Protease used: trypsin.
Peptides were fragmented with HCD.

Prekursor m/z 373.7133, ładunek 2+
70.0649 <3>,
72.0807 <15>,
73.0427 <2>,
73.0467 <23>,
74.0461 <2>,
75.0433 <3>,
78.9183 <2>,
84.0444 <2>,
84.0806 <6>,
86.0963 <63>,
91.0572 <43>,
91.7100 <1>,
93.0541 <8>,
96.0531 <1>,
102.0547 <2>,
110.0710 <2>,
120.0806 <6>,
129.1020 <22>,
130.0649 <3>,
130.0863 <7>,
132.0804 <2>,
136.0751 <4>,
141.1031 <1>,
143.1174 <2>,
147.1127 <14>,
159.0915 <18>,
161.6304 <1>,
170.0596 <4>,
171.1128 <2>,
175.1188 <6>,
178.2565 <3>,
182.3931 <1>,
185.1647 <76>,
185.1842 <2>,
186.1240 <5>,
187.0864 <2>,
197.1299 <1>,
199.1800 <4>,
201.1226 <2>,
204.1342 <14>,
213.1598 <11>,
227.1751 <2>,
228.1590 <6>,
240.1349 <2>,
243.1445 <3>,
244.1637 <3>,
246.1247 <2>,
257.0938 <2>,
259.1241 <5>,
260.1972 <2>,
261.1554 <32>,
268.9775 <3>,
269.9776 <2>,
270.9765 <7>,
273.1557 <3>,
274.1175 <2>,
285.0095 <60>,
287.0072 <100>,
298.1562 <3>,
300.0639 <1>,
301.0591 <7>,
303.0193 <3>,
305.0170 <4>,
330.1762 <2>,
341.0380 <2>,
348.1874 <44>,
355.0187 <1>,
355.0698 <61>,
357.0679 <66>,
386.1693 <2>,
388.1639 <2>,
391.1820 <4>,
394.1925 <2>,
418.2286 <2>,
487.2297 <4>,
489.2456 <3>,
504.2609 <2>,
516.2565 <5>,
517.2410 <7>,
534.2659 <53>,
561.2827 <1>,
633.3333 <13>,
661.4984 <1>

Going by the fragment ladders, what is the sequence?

The precursor at m/z 373.7133 with charge 2+ has a neutral mass of 745.412 Da.

For the y series, read from the C-terminus and start from water plus a proton (19.018):
y1 147.1127: +128.0949 = K
y2 204.1342: +57.0215 = G
y3 261.1554: +57.0212 = G
y4 348.1874: +87.0320 = S
y5 534.2659: +186.0785 = W
y6 633.3333: +99.0674 = V
Subtract the last y ion from the whole peptide (MH+): 113.09 = L/I

Answer: the peptide is LVWSGGK, with calculated mass 745.412 Da. The steps do not tell L from I, so the letters chosen there are not shown by the ladders.

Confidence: 0.99
Fragment matches: immonium V 72.0807; immonium K-NH3 84.0806; immonium L/I 86.0963; y1-H2O 129.1020; y1-NH3 130.0863; y1 147.1127; immonium W 159.0915; a2 185.1647; y2-H2O 186.1240; y2 204.1342; b2 213.1598; y3-H2O 243.1445; WS-CO internal 246.1247; y5-NH3++ 259.1241; y3 261.1554; WS internal 274.1175; y4-H2O 330.1762; y4 348.1874; WSGG internal 388.1639; y5-H2O 516.2565; y5-NH3 517.2410; y5 534.2659; y6 633.3333